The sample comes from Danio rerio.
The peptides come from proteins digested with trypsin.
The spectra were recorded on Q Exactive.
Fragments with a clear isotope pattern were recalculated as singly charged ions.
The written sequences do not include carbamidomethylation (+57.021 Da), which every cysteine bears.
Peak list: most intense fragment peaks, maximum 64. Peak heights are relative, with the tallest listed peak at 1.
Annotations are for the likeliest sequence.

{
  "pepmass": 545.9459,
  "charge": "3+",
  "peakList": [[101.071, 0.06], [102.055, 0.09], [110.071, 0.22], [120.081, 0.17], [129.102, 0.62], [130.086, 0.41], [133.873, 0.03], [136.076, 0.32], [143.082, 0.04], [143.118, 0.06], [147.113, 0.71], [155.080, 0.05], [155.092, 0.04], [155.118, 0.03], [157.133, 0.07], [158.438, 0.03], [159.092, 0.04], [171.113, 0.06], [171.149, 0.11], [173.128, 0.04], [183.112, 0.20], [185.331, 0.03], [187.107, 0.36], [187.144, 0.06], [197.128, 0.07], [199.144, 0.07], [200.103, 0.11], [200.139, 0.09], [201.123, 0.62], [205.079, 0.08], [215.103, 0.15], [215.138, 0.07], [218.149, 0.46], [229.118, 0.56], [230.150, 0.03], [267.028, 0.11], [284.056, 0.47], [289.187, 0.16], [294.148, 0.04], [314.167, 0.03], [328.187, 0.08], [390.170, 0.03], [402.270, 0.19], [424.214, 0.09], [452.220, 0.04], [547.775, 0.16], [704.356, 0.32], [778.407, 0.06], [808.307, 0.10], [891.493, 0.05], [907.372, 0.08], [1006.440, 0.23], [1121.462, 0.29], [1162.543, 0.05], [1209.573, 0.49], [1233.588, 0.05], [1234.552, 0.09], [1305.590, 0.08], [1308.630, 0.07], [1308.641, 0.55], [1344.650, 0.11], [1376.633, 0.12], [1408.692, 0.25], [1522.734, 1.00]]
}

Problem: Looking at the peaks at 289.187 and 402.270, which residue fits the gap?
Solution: Gap 113.083: leucine or isoleucine (L/I), residue mass 113.084.

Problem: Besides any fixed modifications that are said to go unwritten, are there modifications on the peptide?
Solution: None.

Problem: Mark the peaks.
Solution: imm. E (102.055); y1-18 (129.102); y1-17 (130.086); imm. Y (136.076); internal AA (143.082); y1 (147.113); internal VV-28 (171.149); internal DV-28 (187.107); internal VV (199.144); y2-18 (200.139); a2 (201.123); internal DV (215.103); y2 (218.149); b2 (229.118); y3 (289.187); b3 (328.187); y4 (402.270); y9(2+) (547.775); y12(2+) (704.356); y10 (1209.573); b10 (1234.552); y11 (1308.641); y13 (1522.734)

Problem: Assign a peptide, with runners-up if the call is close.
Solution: {"IDVVDEERYDIAAK": "near certain, 99%"}

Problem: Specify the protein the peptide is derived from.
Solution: Troponin 1 (tnni4b.2, Q6IQ92), residues 74 to 87.

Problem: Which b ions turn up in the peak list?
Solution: b2, b3 and b10.

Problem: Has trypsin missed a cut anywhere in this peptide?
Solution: The missed-cleavage count is 1, with no cut after R8.